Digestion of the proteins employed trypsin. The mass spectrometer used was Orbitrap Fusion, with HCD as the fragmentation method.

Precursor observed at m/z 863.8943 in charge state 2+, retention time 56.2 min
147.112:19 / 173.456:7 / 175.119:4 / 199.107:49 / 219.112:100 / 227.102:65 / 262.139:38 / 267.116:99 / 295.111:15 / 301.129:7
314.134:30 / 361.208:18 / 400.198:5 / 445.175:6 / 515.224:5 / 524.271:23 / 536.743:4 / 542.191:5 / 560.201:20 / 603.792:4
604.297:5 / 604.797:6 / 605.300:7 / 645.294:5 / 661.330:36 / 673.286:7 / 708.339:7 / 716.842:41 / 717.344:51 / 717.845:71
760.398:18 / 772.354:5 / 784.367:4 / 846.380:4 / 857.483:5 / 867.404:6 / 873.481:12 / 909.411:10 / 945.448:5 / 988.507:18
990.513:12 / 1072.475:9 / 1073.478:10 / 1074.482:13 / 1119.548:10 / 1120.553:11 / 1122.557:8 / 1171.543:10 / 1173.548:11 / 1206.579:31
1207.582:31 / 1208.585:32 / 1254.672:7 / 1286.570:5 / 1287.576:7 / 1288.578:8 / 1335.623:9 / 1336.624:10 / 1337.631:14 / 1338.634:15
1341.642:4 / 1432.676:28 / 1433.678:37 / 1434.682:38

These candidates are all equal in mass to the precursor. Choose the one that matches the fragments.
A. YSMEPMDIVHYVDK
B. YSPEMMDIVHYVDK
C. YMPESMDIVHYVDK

C; YMPESMDIVHYVDK. Matches among the b and y ions: 9 for A, 9 for B and 15 for C.

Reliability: almost certain, 99%
Fragment annotation: 147.112 is y1+; 262.139 is y2+; 267.116 is a2+; 295.111 is b2+; 314.134 is int(PES); 361.208 is y3+; 400.198 is int(VHY); 445.175 is int(MPES); 515.224 is int(HYVD); 524.271 is y4+; 560.201 is int(PESMD); 603.792 is y10++; 604.297 is y10++ 13C; 604.797 is y10++ 13C2; 605.300 is y10++ 13C3; 661.330 is y5+; 673.286 is int(PESMDI); 716.842 is y12++; 717.344 is y12++ 13C; 717.845 is y12++ 13C2; 760.398 is y6+; 873.481 is y7+; 988.507 is y8+; 1119.548 is y9+; 1120.553 is y9+ 13C; 1206.579 is y10+; 1207.582 is y10+ 13C; 1208.585 is y10+ 13C2; 1335.623 is y11+; 1336.624 is y11+ 13C; 1337.631 is y11+ 13C2; 1338.634 is y11+ 13C3; 1432.676 is y12+; 1433.678 is y12+ 13C; 1434.682 is y12+ 13C2